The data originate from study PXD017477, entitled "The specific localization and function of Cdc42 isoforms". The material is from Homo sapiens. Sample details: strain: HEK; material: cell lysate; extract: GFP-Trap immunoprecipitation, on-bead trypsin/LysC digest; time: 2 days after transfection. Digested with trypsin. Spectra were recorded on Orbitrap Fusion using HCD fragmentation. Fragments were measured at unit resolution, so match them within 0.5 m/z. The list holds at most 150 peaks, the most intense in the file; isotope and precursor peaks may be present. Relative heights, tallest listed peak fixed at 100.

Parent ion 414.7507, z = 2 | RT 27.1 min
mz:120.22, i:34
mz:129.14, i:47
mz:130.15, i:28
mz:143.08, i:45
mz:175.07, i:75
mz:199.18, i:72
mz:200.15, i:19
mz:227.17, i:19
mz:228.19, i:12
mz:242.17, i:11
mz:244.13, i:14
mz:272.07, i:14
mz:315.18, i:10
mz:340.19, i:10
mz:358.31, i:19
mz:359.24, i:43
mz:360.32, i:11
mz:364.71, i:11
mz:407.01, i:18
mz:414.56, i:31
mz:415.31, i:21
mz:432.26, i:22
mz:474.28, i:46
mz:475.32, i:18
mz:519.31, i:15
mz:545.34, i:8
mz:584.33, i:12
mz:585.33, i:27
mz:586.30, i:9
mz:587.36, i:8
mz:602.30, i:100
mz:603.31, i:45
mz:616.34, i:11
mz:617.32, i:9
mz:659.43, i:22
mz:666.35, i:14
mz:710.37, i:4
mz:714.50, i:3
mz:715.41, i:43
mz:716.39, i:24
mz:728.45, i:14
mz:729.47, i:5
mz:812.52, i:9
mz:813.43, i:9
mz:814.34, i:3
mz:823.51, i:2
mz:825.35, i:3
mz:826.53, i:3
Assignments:
175.07,y1 +R
359.24,y3 +AI
474.28,y4 +D
602.30,y5 +Q
715.41,y6 +L
358.31,y6²⁺
227.17,b2 +LL
584.33,y5-H2O
585.33,y5-NH3
199.18,a2
360.32,y3 iso1
475.32,y4 iso1
586.30,y5-NH3 iso1
603.31,y5 iso1
716.39,y6 iso1
Top hit: LLQDAIR (confidence 0.85)
Mods: none | Formula: C36H65N11O11 | Monoisotopic mass: 827.4865 Da | Precursor error: +0.4 ppm | Share of listed intensity explained: 53% | Precursor neutral mass: 827.487 Da | Order taken from the database: A5-I6